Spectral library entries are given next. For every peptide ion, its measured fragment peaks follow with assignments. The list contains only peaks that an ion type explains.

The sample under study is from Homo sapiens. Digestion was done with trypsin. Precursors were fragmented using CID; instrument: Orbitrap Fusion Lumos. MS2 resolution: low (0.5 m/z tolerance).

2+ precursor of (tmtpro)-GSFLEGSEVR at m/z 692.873
274.3	525	y(2)
362.4	97	b(1)
449.3	49	b(2)
530.3	49	y(5)-NH3
547.3	879	y(5)
548.4	219	y(5) isotope
596.4	134	b(3)
676.4	87	y(6)
683.9	881	parent-H2O++
709.4	226	b(4)
789.4	78	y(7)
838.5	813	b(5)
895.4	68	b(6)
982.5	112	b(7)
1023.5	128	y(9)
1093.6	127	b(8)-H2O
1111.7	999	b(8)
1210.8	334	b(9)
Estimated confidence: 99%

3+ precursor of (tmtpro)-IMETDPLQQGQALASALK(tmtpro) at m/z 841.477
451.4	953	y(1)
452.4	50	y(1) isotope
564.3	530	y(2)
565.4	70	y(2) isotope
635.4	102	y(3)
722.4	136	y(4)
723.4	29	y(4) isotope
793.5	65	y(5)
865.5	369	b(13)++
901.1	756	b(14)++
906.5	37	y(6)
935.5	152	b(15)-H2O++
944.6	151	b(15)++
971.3	999	b(16)-H2O++
980.1	78	b(16)++
1036.8	536	b(17)++
Estimated confidence: 99%

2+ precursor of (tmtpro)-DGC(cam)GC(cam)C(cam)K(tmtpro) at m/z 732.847
420.4	694	b(1)
451.3	80	y(1)
477.4	33	b(2)
611.4	110	y(2)
637.3	125	b(3)
694.2	30	b(4)
724.2	542	parent-H2O++
771.4	54	y(3)
828.4	109	y(4)
854.3	122	b(5)
986.4	31	a(6)
988.4	56	y(5)
1014.4	75	b(6)
1045.6	999	y(6)
Estimated confidence: 99%